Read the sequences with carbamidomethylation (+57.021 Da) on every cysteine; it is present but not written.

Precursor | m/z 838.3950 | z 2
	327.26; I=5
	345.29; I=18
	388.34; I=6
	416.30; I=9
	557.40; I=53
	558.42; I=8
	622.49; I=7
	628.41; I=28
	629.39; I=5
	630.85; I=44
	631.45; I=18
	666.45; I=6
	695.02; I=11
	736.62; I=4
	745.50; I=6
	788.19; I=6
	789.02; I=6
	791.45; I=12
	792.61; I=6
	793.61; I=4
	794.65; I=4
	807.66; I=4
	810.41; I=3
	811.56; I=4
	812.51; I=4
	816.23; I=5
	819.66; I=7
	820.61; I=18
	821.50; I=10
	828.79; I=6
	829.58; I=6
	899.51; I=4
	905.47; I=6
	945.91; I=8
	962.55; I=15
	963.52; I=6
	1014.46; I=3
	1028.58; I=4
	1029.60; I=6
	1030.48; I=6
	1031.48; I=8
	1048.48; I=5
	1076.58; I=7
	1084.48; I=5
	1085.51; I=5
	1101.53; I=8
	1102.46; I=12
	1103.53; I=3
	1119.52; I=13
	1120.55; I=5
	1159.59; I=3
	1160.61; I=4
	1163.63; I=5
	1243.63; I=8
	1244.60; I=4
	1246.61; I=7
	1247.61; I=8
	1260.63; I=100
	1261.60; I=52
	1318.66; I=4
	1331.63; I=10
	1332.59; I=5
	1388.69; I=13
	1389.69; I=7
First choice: WTGAPSNGNYAPDLGR
Posterior probability: 99%
Modifications: none
Calculated monoisotopic mass: 1674.7750 Da
Precursor error: +0.2 ppm
Bond coverage: 10 of 15
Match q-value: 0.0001
Protein: Flagellar associated protein (CHLRE_02g077750v5, A0A2K3E094)
Protein positions: 661-676
Protein's organism: Chlamydomonas reinhardtii
Peak labels: {"y3 or b3": 345.29, "a4": 388.34, "b4": 416.30, "y5": 557.40, "y5 13C": 558.42, "y6": 628.41, "y6 13C": 629.39, "y12^2": 630.85, "y14^2": 695.02, "y15^2": 745.50, "y7": 791.45, "y7 13C": 792.61, "y8": 905.47, "y9": 962.55, "y9 13C": 963.52, "b10-NH3": 1031.48, "b10": 1048.48, "y10": 1076.58, "b11-H2O": 1101.53, "b11-NH3": 1102.46, "b11-NH3 13C": 1103.53, "b11": 1119.52, "b11 13C": 1120.55, "y11": 1163.63, "y12-NH3": 1243.63, "y12-NH3 13C": 1244.60, "y12": 1260.63, "y12 13C": 1261.60, "b13 or y13": 1331.63, "y14": 1388.69, "y14 13C": 1389.69}

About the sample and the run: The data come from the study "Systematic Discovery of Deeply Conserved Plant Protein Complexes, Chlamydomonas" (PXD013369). Material from Chlamydomonas reinhardtii was analysed. The sample: run type: fraction series; material: whole cells; fraction: 50. The proteins had been digested by trypsin. Spectra were acquired by CID fragmentation. Fragment tolerance: 0.5 m/z.